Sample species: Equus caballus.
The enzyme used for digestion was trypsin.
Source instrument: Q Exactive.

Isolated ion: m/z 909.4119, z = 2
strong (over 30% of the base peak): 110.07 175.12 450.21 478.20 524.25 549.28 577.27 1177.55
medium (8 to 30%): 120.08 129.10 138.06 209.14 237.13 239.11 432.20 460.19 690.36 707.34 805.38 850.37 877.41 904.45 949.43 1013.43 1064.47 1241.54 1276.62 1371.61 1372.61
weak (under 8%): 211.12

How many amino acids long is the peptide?
Length: 15 residues.

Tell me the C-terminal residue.
R = arginine.

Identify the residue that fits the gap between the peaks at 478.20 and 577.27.
The residue mass of valine (V) is 99.07, which matches the gap of 99.07.

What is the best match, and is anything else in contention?
1. [-17.0265]-QQTHVLDVM[+15.9949]QDSFDR (0.99)

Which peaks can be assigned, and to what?
478.20 [b4] | 110.07 [imm. H] | 450.21 [a4] | 1177.55 [y10-CH4SO] | 175.12 [y1] | 577.27 [b5] | 524.25 [y4] | 549.28 [a5] | 1064.47 [y9-CH4SO] | 949.43 [y8-CH4SO] | 1276.62 [y11-CH4SO] | 805.38 [b7] | 690.36 [b6] | 850.37 [y7-CH4SO] | 1241.54 [y10] | 877.41 [prec-CH4SO^2+] | 239.11 [TH internal] | 209.14 [HV-CO internal] | 120.08 [imm. F] | 1013.43 [y8] | 460.19 [b4-H2O] | 904.45 [b8] | 237.13 [HV internal] | 211.12 [TH-CO internal]

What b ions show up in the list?
b4, b5, b6, b7 and b8.

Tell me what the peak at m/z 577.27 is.
m/z 577.27 is labelled b5, which refers to the first 5 residues (QQTHV), charge 1+.

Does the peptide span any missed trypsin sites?
No.